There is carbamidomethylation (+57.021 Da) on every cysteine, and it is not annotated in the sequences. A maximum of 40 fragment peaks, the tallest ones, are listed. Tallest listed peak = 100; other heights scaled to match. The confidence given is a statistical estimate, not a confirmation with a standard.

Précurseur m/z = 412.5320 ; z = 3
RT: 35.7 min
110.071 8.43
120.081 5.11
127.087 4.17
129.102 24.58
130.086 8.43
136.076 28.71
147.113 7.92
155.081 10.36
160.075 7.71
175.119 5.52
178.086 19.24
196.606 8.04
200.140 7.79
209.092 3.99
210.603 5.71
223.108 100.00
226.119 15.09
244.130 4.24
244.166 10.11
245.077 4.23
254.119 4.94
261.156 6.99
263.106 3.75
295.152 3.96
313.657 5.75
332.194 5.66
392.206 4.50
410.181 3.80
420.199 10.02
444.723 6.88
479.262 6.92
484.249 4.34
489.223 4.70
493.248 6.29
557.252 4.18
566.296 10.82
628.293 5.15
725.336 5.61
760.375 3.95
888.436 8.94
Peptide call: SYPGAGHSFANK - secure, 99%
PTMs: none | Elemental formula: C55H78N16O17 | Calculated monoisotopic mass: 1234.5731 Da | Bond coverage: 8 of 11 | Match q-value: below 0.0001 | Residues whose order the peaks leave open: S1-Y2, G4-A5, G6-H7
Ions assigned:
ion	m/z
y1+	147.113
y2+	261.156
y3+	332.194
y4+	479.262
y5+	566.296
y7+	760.375
y9+	888.436
y9++	444.723
y10++	493.248
y1-H2O+	129.102
y1-NH3+	130.086
y2-NH3+	244.130
a2+	223.108
int PG-CO	127.087
int PG	155.081
int PGA	226.119
int PGAGH	420.199
Imm-H	110.071
Imm-F	120.081
Imm-Y	136.076

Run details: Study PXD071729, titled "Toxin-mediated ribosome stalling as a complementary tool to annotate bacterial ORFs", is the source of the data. The biological source of the sample is Mycobacterium tuberculosis H37Rv. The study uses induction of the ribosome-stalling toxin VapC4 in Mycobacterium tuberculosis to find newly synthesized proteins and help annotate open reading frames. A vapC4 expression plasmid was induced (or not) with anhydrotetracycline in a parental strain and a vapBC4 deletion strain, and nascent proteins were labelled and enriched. Cultures induced with anhydrotetracycline 36 h, labelled with azidohomoalanine 12 h; newly synthesized proteins captured on alkyne click-chemistry resin, on-column trypsin digestion; label-free LC-MS/MS on Orbitrap Eclipse. The protease here was trypsin. The instrument was Orbitrap Eclipse.